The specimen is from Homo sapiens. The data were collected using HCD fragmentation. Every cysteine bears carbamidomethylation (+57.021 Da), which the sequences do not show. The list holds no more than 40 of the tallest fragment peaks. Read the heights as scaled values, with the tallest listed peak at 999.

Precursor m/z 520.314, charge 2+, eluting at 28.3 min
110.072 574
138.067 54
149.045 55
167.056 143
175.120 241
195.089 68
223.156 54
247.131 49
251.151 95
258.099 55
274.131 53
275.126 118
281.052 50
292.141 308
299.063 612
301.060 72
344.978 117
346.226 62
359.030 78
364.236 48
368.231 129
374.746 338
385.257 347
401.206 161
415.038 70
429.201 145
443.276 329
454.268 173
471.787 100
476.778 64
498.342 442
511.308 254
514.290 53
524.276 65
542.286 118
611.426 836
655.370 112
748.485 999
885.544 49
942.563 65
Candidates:
  PGHHLLPLR, 99%
Matched intensity: 79% | Cleavages seen: 7 of 8 | Protein: Sphingosine 1-phosphate receptor 2 (S1PR2, O95136) | Protein positions: 321-329 | Species: Homo sapiens | Precursor neutral mass: 1038.613 Da | Order taken from the database: P7-L8
What each peak is:
110.072 H immonium
175.120 y1
195.089 internal-GH
223.156 internal-HL-CO
247.131 internal-HH-CO
251.151 internal-HL
274.131 b3-H2O
275.126 internal-HH
292.141 b3
364.236 internal-HLL
368.231 y3-NH3
374.746 y6++
385.257 y3
401.206 a4
429.201 b4
443.276 y7++
471.787 y8++
498.342 y4
511.308 prec-H2O++
514.290 a5
524.276 b5-H2O
542.286 b5
611.426 y5
655.370 b6
748.485 y6
885.544 y7
942.563 y8